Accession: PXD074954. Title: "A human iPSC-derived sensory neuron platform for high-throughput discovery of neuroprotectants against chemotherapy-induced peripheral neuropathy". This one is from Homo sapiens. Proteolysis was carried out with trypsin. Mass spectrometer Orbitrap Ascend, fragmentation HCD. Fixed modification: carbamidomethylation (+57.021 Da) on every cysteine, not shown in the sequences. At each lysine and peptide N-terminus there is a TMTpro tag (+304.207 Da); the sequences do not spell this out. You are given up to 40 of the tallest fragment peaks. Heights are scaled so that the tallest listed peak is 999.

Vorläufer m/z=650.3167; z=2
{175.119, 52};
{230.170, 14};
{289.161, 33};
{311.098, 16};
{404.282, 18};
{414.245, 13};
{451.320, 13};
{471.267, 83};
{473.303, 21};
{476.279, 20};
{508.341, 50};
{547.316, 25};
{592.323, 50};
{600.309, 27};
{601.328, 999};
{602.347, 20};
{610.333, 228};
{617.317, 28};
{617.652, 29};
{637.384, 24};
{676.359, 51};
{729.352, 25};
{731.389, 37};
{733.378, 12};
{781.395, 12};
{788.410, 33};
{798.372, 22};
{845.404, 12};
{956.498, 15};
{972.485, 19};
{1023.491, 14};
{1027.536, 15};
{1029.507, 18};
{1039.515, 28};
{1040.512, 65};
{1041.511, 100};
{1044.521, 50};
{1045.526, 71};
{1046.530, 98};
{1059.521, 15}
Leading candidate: VS(ph)EEGPAAR
Certainty: secure, 99%
Modifications: phosphorylation on S2 | Molecular formula: C45[13C]7H88N13[15N]2O21P | Intensity explained: 56% | Bond coverage: 6 of 8 | Source protein: Protein scribble homolog (SCRIB, Q14160) | Protein positions: 763-771 | Stretches of unproven order: P6-A8
Assigned peaks: 175.119 y1, 404.282 b1, 414.245 y4, 471.267 y5, 473.303 b2-H3PO4, 600.309 y6, 601.328 precursor-H3PO4^2, 602.347 b3-H3PO4, 729.352 y7, 731.389 b4-H3PO4, 788.410 b5-H3PO4, 798.372 y8-H3PO4, 956.498 b7-H3PO4, 1027.536 b8-H3PO4